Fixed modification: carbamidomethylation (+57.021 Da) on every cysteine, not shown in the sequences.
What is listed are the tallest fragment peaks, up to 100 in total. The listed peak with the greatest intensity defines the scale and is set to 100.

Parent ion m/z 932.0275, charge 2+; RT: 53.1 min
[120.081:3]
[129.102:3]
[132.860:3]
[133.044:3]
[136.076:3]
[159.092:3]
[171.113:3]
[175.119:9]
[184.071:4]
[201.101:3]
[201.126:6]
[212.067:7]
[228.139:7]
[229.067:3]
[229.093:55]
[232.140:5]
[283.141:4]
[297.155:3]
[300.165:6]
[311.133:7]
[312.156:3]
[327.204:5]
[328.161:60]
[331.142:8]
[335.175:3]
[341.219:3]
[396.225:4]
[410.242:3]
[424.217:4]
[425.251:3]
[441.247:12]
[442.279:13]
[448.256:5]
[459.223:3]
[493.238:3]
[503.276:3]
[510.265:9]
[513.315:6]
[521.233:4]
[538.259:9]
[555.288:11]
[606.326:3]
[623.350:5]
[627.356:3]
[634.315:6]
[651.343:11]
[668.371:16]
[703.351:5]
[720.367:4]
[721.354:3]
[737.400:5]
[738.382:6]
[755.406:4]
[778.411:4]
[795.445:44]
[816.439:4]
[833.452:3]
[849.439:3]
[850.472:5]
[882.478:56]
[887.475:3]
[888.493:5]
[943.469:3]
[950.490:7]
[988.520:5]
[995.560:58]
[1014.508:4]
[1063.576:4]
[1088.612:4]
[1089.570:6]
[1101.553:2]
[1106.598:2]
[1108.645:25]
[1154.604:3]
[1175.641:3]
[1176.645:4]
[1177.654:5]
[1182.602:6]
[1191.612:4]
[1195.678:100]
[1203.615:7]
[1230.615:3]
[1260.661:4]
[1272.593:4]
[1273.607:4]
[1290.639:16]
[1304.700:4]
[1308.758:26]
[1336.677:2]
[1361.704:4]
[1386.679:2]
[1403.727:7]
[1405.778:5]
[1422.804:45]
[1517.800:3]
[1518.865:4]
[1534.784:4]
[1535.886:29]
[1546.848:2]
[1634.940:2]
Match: NNVLNISILSPANAPIGR
Chance of being right: 0.99
Mods: none; Formula: C81H139N25O25; Error: +1.6 ppm; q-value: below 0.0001; Source protein: Protein-glutamine gamma-glutamyltransferase E (TGM3, A6QP57); Protein positions: 92-109; Order not shown by the fragments: P11-A12, P15-I16
Peak annotations: 175.119 is y1 | 232.140 is y2 | 442.279 is y4 | 513.315 is y5 | 627.356 is y6 | 795.445 is y8 | 882.478 is y9 | 995.560 is y10 | 1108.645 is y11 | 1195.678 is y12 | 1308.758 is y13 | 1422.804 is y14 | 1535.886 is y15 | 229.093 is b2 | 328.161 is b3 | 441.247 is b4 | 555.288 is b5 | 668.371 is b6 | 755.406 is b7 | 425.251 is y4-NH3 | 1405.778 is y14-NH3 | 1518.865 is y15-NH3 | 212.067 is b2-NH3 | 311.133 is b3-NH3 | 424.217 is b4-NH3 | 538.259 is b5-NH3 | 651.343 is b6-NH3 | 737.400 is b7-H2O | 738.382 is b7-NH3 | 850.472 is b8-H2O | 300.165 is a3 | 283.141 is PAN internal | 327.204 is NVL internal | 341.219 is LNI internal | 396.225 is NAPI internal
Further peaks fit a co-eluting peptide: LGLEVGRPEGSSPGPTGDSLTLELWAR, charge 3, m/z 932.15; its peaks: 171.113 is b2 | 888.493 is y7 | 1088.612 is y9 | 1182.602 is b12 | 1260.661 is y11 | 1336.677 is b14 | 1361.704 is y12 | 1534.784 is b16

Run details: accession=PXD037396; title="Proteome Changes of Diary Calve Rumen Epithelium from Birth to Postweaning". The sample was sourced from Bos taurus. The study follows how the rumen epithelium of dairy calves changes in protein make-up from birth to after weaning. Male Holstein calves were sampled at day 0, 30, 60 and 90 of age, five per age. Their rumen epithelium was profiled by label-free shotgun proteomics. Recorded for this sample: strain: Holstein; material: rumen epithelium. Digestion of the proteins employed trypsin. The mass spectrometer used was Q Exactive HF, with HCD as the fragmentation method.